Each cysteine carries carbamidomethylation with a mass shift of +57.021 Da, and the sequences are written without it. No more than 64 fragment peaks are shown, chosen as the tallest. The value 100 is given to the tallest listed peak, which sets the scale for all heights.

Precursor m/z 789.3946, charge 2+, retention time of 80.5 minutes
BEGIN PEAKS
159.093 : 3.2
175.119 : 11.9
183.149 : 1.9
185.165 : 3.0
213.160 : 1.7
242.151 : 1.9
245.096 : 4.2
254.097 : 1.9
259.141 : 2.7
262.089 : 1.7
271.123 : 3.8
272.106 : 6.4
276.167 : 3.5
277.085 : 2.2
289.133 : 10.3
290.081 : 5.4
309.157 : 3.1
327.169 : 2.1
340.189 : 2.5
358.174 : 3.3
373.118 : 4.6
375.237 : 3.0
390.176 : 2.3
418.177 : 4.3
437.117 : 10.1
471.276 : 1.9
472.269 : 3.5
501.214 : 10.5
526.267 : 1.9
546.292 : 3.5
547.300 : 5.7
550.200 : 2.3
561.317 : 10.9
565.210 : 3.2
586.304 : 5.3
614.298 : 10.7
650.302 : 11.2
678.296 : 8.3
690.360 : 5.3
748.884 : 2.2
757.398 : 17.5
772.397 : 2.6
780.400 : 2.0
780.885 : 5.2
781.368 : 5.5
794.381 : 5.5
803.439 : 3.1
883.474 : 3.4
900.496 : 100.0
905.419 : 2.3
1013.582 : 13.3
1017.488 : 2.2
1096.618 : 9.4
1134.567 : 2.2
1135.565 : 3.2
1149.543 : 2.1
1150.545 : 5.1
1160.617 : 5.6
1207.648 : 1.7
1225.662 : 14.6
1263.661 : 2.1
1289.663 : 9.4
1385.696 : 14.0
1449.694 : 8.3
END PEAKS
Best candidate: KCEM[+15.9949]IPIEWVTR, probability 99%
Molecular formula: C69H112N18O20S2; Calculated monoisotopic mass: 1576.7742 Da; Precursor error: +0.3 ppm; Intensity explained: 80%; Bond coverage: 11 of 11; Order not shown by the fragments: none
Identified fragments: 900.496 = y7 | 757.398 = precursor-CH4SO²⁺ | 1225.662 = y10-CH4SO | 1385.696 = y11-CH4SO | 1013.582 = y8 | 175.119 = y1 | 650.302 = a5 | 561.317 = y4 | 614.298 = b5-CH4SO | 501.214 = b4-CH4SO | 289.133 = b2 | 437.117 = internal CEM[+15.9949] | 1096.618 = y9-CH4SO | 1289.663 = y10 | 1449.694 = y11 | 678.296 = b5 | 272.106 = b2-NH3 | 1160.617 = y9 | 290.081 = internal CE | 690.360 = y5 | 780.885 = precursor-NH3²⁺ | 418.177 = b3 | 271.123 = b2-H2O | 276.167 = y2 | 883.474 = y7-NH3 | 159.093 = immonium W | 565.210 = b4 | 803.439 = y6 | 375.237 = y3 | 259.141 = y2-NH3 | 340.189 = internal PIE | 550.200 = internal CEM[+15.9949]I | 277.085 = internal EM[+15.9949] | 1017.488 = b8 | 780.400 = precursor-H2O²⁺ | 526.267 = internal PIEW | 262.089 = internal CE-CO

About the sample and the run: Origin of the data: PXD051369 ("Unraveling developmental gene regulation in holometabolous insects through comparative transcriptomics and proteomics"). This sample is of Bombyx mori origin. The sample: material: whole animal; time: pupa, day 3 post-pupation; stage: pupa. Digested with trypsin. Tandem mass spectra were obtained on Orbitrap Exploris 480 by means of HCD fragmentation.